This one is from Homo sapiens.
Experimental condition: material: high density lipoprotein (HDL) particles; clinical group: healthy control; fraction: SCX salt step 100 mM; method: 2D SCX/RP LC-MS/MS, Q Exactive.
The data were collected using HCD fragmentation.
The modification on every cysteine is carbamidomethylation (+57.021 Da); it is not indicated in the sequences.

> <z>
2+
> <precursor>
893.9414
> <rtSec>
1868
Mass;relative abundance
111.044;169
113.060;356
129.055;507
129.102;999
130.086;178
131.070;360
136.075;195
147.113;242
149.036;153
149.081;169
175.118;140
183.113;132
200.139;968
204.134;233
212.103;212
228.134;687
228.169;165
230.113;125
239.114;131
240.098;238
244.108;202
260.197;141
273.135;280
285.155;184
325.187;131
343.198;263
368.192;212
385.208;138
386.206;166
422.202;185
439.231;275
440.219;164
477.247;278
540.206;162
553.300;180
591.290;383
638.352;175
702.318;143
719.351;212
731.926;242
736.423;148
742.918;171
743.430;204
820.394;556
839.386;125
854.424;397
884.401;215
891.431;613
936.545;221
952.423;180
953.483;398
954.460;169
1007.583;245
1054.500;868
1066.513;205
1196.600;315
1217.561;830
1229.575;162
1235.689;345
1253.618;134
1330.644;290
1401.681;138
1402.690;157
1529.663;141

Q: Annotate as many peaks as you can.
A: y1 +K (147.113); y2 +G (204.134); y4 +CL (477.247); y5 +N (591.290); y6 +Q (719.351); y7 +T (820.394); y8 +A (891.431); y9 +Y (1054.500); y10 +Y (1217.561); y11 +L (1330.644); y12 +A (1401.681); b2 +NL (228.134); b3 +G (285.155); b4 +T (386.206); b11 (1196.600); y1-H2O (129.102); y1-NH3 (130.086); y6-NH3 (702.318); b4-H2O (368.192); b5-H2O (439.231); b5-NH3 (440.219); b6-NH3 (553.300); a2 (200.139); internal TQ-H2O (212.103); internal TQ (230.113); internal LGTA (343.198); imm. Y (136.075); y12 iso1 (1402.690)

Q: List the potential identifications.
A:
1) NLGTALYYATQNCLGK (secure)

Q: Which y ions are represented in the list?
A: y1, y2, y4, y5, y6, y7, y8, y9, y10, y11 and y12.

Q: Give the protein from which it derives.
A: Apolipoprotein F (APOF, Q13790), residues 194 to 209.